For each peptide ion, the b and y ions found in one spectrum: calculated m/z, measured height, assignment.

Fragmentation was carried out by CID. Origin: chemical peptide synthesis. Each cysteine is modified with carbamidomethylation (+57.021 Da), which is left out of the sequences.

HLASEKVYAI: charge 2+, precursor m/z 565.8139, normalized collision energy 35
203.139; 5 <y(2)>
251.150; 70 <b(2)>
297.186; 1 <y(5)(2+)>
322.187; 8 <b(3)>
366.202; 7 <y(3)>
383.216; 5 <b(7)(2+)>
405.224; 5 <y(7)(2+)>
409.219; 3 <b(4)>
440.742; 1 <y(8)(2+)>
464.748; 33 <b(8)(2+)>
497.284; 3 <y(9)(2+)>
500.267; 75 <b(9)(2+)>
538.262; 16 <b(5)>
593.366; 3 <y(5)>
666.357; 12 <b(6)>
722.408; 4 <y(6)>
765.425; 16 <b(7)>
809.440; 21 <y(7)>
880.477; 100 <y(8)>
928.489; 12 <b(8)>
993.562; 16 <y(9)>
999.526; 4 <b(9)>

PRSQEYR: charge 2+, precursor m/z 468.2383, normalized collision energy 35
175.119; 8 <y(1)>
235.130; 1 <b(4)(2+)>
254.161; 6 <b(2)>
298.145; 1 <y(4)(2+)>
338.182; 100 <y(2)>
341.193; 2 <b(3)>
381.182; 2 <b(6)(2+)>
419.712; 6 <y(6)(2+)>
469.252; 1 <b(4)>
595.283; 3 <y(4)>
598.294; 89 <b(5)>
682.315; 14 <y(5)>
761.358; 12 <b(6)>
838.417; 1 <y(6)>

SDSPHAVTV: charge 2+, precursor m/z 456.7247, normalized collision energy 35
203.066; 30 <b(2)>
219.134; 52 <y(2)>
290.098; 8 <b(3)>
298.127; 1 <b(6)(2+)>
312.179; 8 <y(6)(2+)>
318.202; 2 <y(3)>
355.695; 14 <y(7)(2+)>
387.151; 1 <b(4)>
389.239; 42 <y(4)>
398.185; 100 <b(8)(2+)>
413.209; 7 <y(8)(2+)>
524.210; 5 <b(5)>
526.298; 4 <y(5)>
595.247; 4 <b(6)>
623.351; 16 <y(6)>
694.315; 70 <b(7)>
710.383; 57 <y(7)>
795.363; 74 <b(8)>
825.410; 1 <y(8)>

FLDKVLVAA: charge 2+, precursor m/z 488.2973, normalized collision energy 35
161.092; 22 <y(2)>
260.160; 10 <y(3)>
261.160; 27 <b(2)>
302.179; 1 <b(5)(2+)>
358.221; 1 <y(7)(2+)>
358.721; 1 <b(6)(2+)>
373.245; 5 <y(4)>
376.187; 4 <b(3)>
408.255; 12 <b(7)(2+)>
414.763; 1 <y(8)(2+)>
443.773; 100 <b(8)(2+)>
472.313; 2 <y(5)>
504.282; 3 <b(4)>
600.408; 4 <y(6)>
603.350; 6 <b(5)>
715.435; 88 <y(7)>
716.434; 52 <b(6)>
815.503; 88 <b(7)>
828.519; 4 <y(8)>
886.540; 13 <b(8)>

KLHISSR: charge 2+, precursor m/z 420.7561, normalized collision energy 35
175.119; 61 <y(1)>
242.186; 54 <b(2)>
262.151; 23 <y(2)>
290.184; 14 <b(5)(2+)>
300.167; 20 <y(5)(2+)>
356.709; 67 <y(6)(2+)>
462.267; 9 <y(4)>
492.329; 13 <b(4)>
579.361; 23 <b(5)>
599.326; 100 <y(5)>
666.393; 24 <b(6)>
712.410; 60 <y(6)>

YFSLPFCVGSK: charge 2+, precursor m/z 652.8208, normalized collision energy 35
234.145; 1 <y(2)>
291.166; 1 <y(3)>
311.139; 11 <b(2)>
349.171; 1 <y(6)(2+)>
390.235; 1 <y(4)>
398.171; 13 <b(3)>
454.239; 1 <y(8)(2+)>
497.755; 1 <y(9)(2+)>
511.255; 3 <b(4)>
550.265; 2 <y(5)>
571.289; 1 <y(10)(2+)>
608.308; 1 <b(5)>
697.334; 2 <y(6)>
755.376; 1 <b(6)>
794.387; 100 <y(7)>
907.471; 9 <y(8)>
915.407; 1 <b(7)>
994.503; 38 <y(9)>
1014.475; 2 <b(8)>
1071.497; 1 <b(9)>
1141.571; 1 <y(10)>
1158.529; 1 <b(10)>

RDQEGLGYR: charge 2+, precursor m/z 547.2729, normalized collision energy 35
175.119; 27 <y(1)>
272.135; 54 <b(2)>
283.158; 1 <y(5)(2+)>
338.182; 6 <y(2)>
350.175; 2 <b(6)(2+)>
395.204; 13 <y(3)>
400.194; 11 <b(3)>
460.217; 1 <b(8)(2+)>
469.222; 1 <y(8)(2+)>
508.288; 13 <y(4)>
529.237; 95 <b(4)>
565.309; 100 <y(5)>
586.258; 15 <b(5)>
694.352; 19 <y(6)>
699.342; 51 <b(6)>
756.363; 58 <b(7)>
822.410; 82 <y(7)>
919.427; 63 <b(8)>
937.437; 41 <y(8)>

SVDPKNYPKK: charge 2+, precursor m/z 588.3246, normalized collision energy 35
187.108; 5 <b(2)>
264.145; 1 <b(5)(2+)>
275.208; 2 <y(2)>
302.135; 18 <b(3)>
372.261; 7 <y(3)>
389.235; 2 <y(6)(2+)>
399.187; 1 <b(4)>
437.761; 100 <y(7)(2+)>
451.224; 1 <b(8)(2+)>
495.274; 22 <y(8)(2+)>
527.282; 1 <b(5)>
535.324; 5 <y(4)>
544.809; 3 <y(9)(2+)>
641.325; 1 <b(6)>
649.367; 7 <y(5)>
777.462; 3 <y(6)>
804.389; 8 <b(7)>
874.515; 52 <y(7)>
901.441; 1 <b(8)>
989.541; 7 <y(8)>
1029.536; 8 <b(9)>

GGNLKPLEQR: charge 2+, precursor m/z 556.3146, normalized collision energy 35
175.119; 1 <y(1)>
229.093; 14 <b(3)>
284.166; 1 <b(6)(2+)>
303.178; 20 <y(2)>
321.682; 1 <y(5)(2+)>
342.177; 14 <b(4)>
385.730; 4 <y(6)(2+)>
405.229; 1 <b(8)(2+)>
432.220; 2 <y(3)>
442.272; 2 <y(7)(2+)>
469.259; 1 <b(9)(2+)>
470.272; 2 <b(5)>
499.293; 3 <y(8)(2+)>
527.804; 2 <y(9)(2+)>
545.304; 1 <y(4)>
567.325; 1 <b(6)>
642.357; 100 <y(5)>
680.409; 2 <b(7)>
770.452; 20 <y(6)>
809.452; 18 <b(8)>
883.536; 2 <y(7)>
937.510; 2 <b(9)>
997.579; 1 <y(8)>

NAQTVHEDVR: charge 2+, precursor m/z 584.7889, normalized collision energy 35
175.119; 3 <y(1)>
186.087; 1 <b(2)>
274.187; 81 <y(2)>
314.146; 5 <b(3)>
326.164; 6 <b(6)(2+)>
328.162; 2 <y(5)(2+)>
389.214; 4 <y(3)>
415.194; 3 <b(4)>
428.220; 3 <y(7)(2+)>
448.199; 1 <b(8)(2+)>
492.249; 12 <y(8)(2+)>
514.262; 4 <b(5)>
518.257; 8 <y(4)>
651.321; 5 <b(6)>
655.316; 24 <y(5)>
754.384; 11 <y(6)>
780.363; 4 <b(7)>
855.432; 18 <y(7)>
895.390; 100 <b(8)>
983.490; 5 <y(8)>
994.459; 4 <b(9)>
1054.528; 1 <y(9)>

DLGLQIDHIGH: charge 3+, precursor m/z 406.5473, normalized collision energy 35
156.077; 3 <y(1)>
163.595; 1 <y(3)(2+)>
213.098; 2 <y(2)>
229.118; 37 <b(2)>
232.124; 2 <y(4)(2+)>
286.140; 6 <b(3)>
326.182; 2 <y(3)>
399.224; 1 <b(4)>
463.241; 1 <y(4)>
495.262; 100 <y(9)(2+)>
503.272; 1 <b(9)(2+)>
527.282; 1 <b(5)>
551.804; 1 <y(10)(2+)>
578.268; 2 <y(5)>
640.366; 1 <b(6)>
691.352; 2 <y(6)>
755.393; 1 <b(7)>
819.411; 1 <y(7)>
892.452; 1 <b(8)>
932.495; 1 <y(8)>
1005.536; 1 <b(9)>

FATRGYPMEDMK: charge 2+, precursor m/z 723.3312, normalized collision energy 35
219.113; 1 <b(2)>
278.153; 14 <y(2)>
320.160; 1 <b(3)>
393.180; 4 <y(3)>
397.203; 1 <b(7)(2+)>
457.193; 1 <y(7)(2+)>
476.262; 2 <b(4)>
485.704; 1 <y(8)(2+)>
522.223; 3 <y(4)>
527.245; 1 <b(9)(2+)>
533.283; 1 <b(5)>
563.755; 1 <y(9)(2+)>
584.758; 4 <b(10)(2+)>
614.278; 3 <y(10)(2+)>
649.797; 4 <y(11)(2+)>
650.278; 4 <b(11)(2+)>
653.263; 3 <y(5)>
696.346; 100 <b(6)>
750.316; 10 <y(6)>
793.399; 1 <b(7)>
913.379; 2 <y(7)>
924.440; 6 <b(8)>
970.401; 4 <y(8)>
1053.482; 13 <b(9)>
1126.502; 1 <y(9)>
1168.509; 59 <b(10)>
1227.550; 1 <y(10)>
1298.587; 1 <y(11)>
1299.550; 11 <b(11)>

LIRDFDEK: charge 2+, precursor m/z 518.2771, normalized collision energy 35
147.113; 1 <y(1)>
227.175; 1 <b(2)>
249.655; 1 <b(4)(2+)>
276.155; 29 <y(2)>
323.190; 1 <b(5)(2+)>
327.142; 1 <y(5)(2+)>
380.703; 1 <b(6)(2+)>
383.277; 1 <b(3)>
391.182; 1 <y(3)>
405.193; 1 <y(6)(2+)>
445.224; 1 <b(7)(2+)>
461.735; 1 <y(7)(2+)>
498.303; 10 <b(4)>
538.251; 7 <y(4)>
645.372; 1 <b(5)>
653.278; 1 <y(5)>
760.399; 100 <b(6)>
809.379; 2 <y(6)>
889.441; 13 <b(7)>
922.463; 1 <y(7)>

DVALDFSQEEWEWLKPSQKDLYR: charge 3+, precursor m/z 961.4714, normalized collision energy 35
286.140; 5 <b(3)>
338.182; 1 <y(2)>
399.224; 3 <b(4)>
451.266; 3 <y(3)>
455.243; 2 <y(7)(2+)>
503.769; 7 <y(8)(2+)>
514.251; 4 <b(5)>
566.293; 5 <y(4)>
567.817; 9 <y(9)(2+)>
624.359; 2 <y(10)(2+)>
661.319; 6 <b(6)>
694.388; 3 <y(5)>
717.399; 10 <y(11)(2+)>
748.351; 6 <b(7)>
781.920; 10 <y(12)(2+)>
822.447; 5 <y(6)>
874.960; 17 <y(13)(2+)>
876.410; 10 <b(8)>
909.479; 7 <y(7)>
938.941; 11 <b(15)(2+)>
939.481; 41 <y(14)(2+)>
987.468; 3 <b(16)(2+)>
1004.002; 29 <y(15)(2+)>
1005.452; 5 <b(9)>
1006.532; 15 <y(8)>
1030.984; 1 <b(17)(2+)>
1068.031; 22 <y(16)(2+)>
1111.547; 67 <y(17)(2+)>
1134.495; 2 <b(10)>
1134.627; 2 <y(9)>
1159.060; 4 <b(19)(2+)>
1185.082; 73 <y(18)(2+)>
1216.574; 7 <b(20)(2+)>
1242.595; 100 <y(19)(2+)>
1247.711; 2 <y(10)>
1299.137; 38 <y(20)(2+)>
1320.574; 5 <b(11)>
1334.656; 37 <y(21)(2+)>
1354.648; 4 <b(22)(2+)>
1433.790; 1 <y(11)>
1449.617; 3 <b(12)>
1562.833; 1 <y(12)>
1635.696; 1 <b(13)>
1748.780; 3 <b(14)>
1748.912; 3 <y(13)>
1877.954; 1 <y(14)>
1973.928; 1 <b(16)>